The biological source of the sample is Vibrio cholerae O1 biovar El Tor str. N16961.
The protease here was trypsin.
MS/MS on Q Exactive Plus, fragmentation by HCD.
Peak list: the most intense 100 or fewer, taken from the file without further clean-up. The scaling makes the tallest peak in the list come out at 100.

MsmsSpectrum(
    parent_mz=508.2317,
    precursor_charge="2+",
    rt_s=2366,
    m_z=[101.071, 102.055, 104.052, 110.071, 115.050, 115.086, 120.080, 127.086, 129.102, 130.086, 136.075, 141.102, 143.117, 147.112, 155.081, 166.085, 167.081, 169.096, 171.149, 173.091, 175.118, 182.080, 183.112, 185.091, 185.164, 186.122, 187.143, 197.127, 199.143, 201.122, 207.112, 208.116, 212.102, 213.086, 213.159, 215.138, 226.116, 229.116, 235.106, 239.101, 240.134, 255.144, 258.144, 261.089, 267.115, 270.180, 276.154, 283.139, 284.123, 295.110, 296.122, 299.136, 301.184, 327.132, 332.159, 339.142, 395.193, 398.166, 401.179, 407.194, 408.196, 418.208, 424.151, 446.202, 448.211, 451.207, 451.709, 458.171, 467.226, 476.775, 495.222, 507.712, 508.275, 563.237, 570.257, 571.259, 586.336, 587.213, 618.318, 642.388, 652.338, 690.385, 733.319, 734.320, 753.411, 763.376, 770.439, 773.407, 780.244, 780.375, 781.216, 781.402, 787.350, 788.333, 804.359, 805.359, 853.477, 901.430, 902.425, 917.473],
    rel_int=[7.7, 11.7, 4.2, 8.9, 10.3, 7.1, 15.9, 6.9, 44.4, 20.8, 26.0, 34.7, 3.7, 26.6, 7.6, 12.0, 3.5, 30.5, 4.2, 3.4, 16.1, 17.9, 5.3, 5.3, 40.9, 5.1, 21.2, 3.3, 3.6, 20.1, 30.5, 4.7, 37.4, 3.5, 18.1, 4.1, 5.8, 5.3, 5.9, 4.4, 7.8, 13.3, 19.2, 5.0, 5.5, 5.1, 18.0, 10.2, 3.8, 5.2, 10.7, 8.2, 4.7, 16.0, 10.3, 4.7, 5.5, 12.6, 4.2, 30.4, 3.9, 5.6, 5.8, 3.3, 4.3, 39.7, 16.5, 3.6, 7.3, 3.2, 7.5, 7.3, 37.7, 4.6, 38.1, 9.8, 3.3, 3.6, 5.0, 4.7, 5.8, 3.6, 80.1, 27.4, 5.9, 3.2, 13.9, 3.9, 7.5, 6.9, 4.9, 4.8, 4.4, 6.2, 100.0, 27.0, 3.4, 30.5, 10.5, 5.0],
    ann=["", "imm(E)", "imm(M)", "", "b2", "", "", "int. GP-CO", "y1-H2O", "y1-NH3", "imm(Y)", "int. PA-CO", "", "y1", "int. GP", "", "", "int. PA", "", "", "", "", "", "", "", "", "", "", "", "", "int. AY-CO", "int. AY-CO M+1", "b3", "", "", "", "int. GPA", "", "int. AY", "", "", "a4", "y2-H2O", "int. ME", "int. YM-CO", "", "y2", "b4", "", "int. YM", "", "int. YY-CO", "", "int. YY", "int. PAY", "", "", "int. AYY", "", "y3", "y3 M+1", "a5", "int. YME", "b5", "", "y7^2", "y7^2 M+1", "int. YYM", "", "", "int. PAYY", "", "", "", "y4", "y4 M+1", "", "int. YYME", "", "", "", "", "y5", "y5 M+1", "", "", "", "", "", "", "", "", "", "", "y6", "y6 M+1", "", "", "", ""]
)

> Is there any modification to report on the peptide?
No.

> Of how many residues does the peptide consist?
The peptide has 9 residues.

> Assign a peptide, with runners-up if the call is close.
GGPAYYMEK
How sure: firm

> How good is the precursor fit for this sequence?
The deviation from the calculated m/z of 508.2313 is +0.8 ppm.